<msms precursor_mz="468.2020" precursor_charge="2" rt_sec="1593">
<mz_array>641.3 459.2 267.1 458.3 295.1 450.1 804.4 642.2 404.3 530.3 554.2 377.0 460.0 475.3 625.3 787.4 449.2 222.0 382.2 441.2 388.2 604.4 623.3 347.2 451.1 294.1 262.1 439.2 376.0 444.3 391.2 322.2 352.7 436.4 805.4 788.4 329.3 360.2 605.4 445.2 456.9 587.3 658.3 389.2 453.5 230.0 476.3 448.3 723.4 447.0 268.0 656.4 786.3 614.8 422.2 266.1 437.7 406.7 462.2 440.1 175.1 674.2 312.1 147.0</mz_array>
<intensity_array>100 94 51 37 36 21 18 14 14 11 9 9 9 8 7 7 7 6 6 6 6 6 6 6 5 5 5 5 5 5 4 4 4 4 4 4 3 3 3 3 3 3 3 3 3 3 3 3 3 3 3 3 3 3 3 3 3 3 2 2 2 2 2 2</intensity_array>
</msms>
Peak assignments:
175.1  y1 +R
262.1  y2 +S
391.2  y3 +E
554.2  y4 +Y
641.3  y5 +S
804.4  y6 +Y
295.1  b2 +MY
382.2  b3 +S
674.2  b5 +YE
623.3  y5-H2O
786.3  y6-H2O
267.1  a2
459.2  parent-H2O^2
460.0  parent-NH3^2
642.2  y5 iso1
805.4  y6 iso1
Likeliest peptide: MYSYESR - very strong, 99%
Formula: C40H58N10O14S
Monoisotopic mass: 934.3855 Da
Share of listed intensity explained: 58%
Cleavages seen: 6 of 6
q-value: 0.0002
Protein match: Uncharacterized protein (BAE30_06655, A0A1E7YWN8)
Organism: Acidithiobacillus caldus
Precursor neutral mass: 934.389 Da
Stretches of unproven order: none

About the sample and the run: The biological material was derived from Acidithiobacillus caldus. Recorded for this sample: strain: DSM 8584; genome: GCF_000175575.2; setting: axenic continuous culture, 38 °C; medium: Mackintosh basal salt medium with 5 mM potassium tetrathionate, pH 2.0. Enzyme used for proteolysis: trypsin. Note that the data were acquired on LTQ Orbitrap Elite with CID fragmentation. Expect fragment mass errors of up to 0.5 m/z.